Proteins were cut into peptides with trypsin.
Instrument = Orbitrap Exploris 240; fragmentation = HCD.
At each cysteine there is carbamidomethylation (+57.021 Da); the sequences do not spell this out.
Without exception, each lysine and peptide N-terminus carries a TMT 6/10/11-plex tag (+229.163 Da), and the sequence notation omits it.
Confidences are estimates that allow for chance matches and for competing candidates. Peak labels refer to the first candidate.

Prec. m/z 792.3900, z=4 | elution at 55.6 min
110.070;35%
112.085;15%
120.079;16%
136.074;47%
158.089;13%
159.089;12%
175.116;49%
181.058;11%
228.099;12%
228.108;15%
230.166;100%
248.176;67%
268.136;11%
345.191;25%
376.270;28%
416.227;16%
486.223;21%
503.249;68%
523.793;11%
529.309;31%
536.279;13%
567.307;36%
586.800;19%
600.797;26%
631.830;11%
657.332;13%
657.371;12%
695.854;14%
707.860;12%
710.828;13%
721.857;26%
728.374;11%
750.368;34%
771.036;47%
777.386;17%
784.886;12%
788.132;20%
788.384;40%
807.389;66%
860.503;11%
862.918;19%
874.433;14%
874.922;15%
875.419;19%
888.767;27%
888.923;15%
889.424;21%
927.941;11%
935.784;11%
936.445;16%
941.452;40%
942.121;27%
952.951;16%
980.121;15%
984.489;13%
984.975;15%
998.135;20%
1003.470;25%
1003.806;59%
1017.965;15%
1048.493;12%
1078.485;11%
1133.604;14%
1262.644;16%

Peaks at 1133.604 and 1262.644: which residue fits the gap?
The gap is 129.040, which matches glutamate (E), residue mass 129.043.

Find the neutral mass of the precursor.
It comes to 3165.531 Da, via (m/z − 1.00728) × 4.

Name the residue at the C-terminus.
Arginine, i.e. R.

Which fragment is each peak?
* 230.166 = cleaved tag
* 503.249 = y5
* 807.389 = b12 2+
* 175.116 = y1
* 136.074 = immonium Y
* 788.384 = p-NH3 4+ M+1
* 941.452 = y22 3+
* 567.307 = y8 2+
* 750.368 = b11 2+
* 529.309 = b3
* 888.767 = b18 3+
* 600.797 = b8 2+
* 721.857 = b10 2+
* 345.191 = b1
* 486.223 = y5-NH3
* 889.424 = b13 2+ M+1
* 788.132 = p-NH3 4+
* 862.918 = y13 2+
* 777.386 = y11 2+
* 952.951 = b14 2+
* 416.227 = b2
* 1262.644 = y9
* 112.085 = immonium R-NH3
* 888.923 = b13 2+
* 695.854 = y10 2+
* 1133.604 = y8
* 158.089 = y1-NH3
* 536.279 = b7 2+
* 657.332 = b9 2+
* 159.089 = immonium W
* 657.371 = b4
* 1048.493 = y16 2+
* 523.793 = y7 2+
* 631.830 = y9 2+
* 860.503 = y6

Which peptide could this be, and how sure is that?
* DALQREEELEGNYQESWKPSGSR [confident]